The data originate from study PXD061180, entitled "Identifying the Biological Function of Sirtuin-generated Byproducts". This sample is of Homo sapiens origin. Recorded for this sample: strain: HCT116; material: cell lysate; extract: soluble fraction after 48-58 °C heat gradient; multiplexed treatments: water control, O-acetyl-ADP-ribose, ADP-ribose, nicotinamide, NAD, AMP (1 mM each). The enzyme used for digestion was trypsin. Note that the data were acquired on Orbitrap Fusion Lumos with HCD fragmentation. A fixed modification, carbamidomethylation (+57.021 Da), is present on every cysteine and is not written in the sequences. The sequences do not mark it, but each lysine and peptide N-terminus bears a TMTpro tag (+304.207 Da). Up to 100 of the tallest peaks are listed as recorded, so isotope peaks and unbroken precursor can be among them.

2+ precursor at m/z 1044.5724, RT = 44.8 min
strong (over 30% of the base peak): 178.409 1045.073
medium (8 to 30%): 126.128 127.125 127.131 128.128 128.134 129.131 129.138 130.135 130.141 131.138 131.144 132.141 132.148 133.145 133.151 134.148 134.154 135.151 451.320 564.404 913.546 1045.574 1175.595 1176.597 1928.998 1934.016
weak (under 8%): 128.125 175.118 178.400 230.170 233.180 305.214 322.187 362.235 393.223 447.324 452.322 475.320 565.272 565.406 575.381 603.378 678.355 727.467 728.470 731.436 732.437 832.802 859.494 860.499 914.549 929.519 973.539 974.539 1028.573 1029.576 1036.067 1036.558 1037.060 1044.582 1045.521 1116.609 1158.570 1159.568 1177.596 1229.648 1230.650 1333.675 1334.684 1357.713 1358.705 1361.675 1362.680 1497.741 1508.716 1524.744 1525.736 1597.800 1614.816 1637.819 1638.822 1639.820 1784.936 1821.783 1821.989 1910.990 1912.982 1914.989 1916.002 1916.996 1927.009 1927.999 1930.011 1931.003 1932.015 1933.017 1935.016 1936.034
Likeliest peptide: GLQQQNSDWYLK
Estimated probability: 0.99
PTMs: only the fixed ones | Elemental formula: C82[13C]14H148N20[15N]4O27 | Theoretical neutral mass: 2087.1297 Da | Share of listed intensity explained: 63% | Bonds covered: 11 of 11 | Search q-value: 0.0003 | Observed mass: 2087.130 Da | Order not fixed by the main ion series: none
Explained peaks: 128.13 reporter, 132.14 reporter, 128.13 reporter, 127.13 reporter, 132.15 reporter, 451.32 y1, 133.15 reporter, 133.15 reporter, 130.14 reporter, 127.13 reporter, 131.14 reporter, 129.13 reporter, 129.14 reporter, 131.14 reporter, 126.13 reporter, 134.15 reporter, 130.14 reporter, 1175.60 b8, 134.15 reporter, 913.55 y4, 1176.60 b8 13C, 564.40 y2, 135.15 reporter, 475.32 b2, 603.38 b3, 362.24 b1, 1525.74 b10 13C, 914.55 y4 13C, 727.47 y3, 305.21 tag ion, 1362.68 b9 13C, 859.49 b5, 1361.68 b9, 731.44 b4, 452.32 y1 13C, 1230.65 y7 13C, 1229.65 y7, 565.41 y2 13C, 1524.74 b10, 973.54 b6, 732.44 b4 13C, 728.47 y3 13C, 1028.57 y5, 860.50 b5 13C, 1358.71 y8 13C, 447.32 a2, 1177.60 b8 13C2, 575.38 a3, 1334.68 a9 13C, 1036.07 p-NH3++, 1158.57 b8-NH3, 1333.68 a9, 1357.71 y8, 1637.82 b11, 1159.57 b8-NH3 13C, 1029.58 y5 13C, 128.13 reporter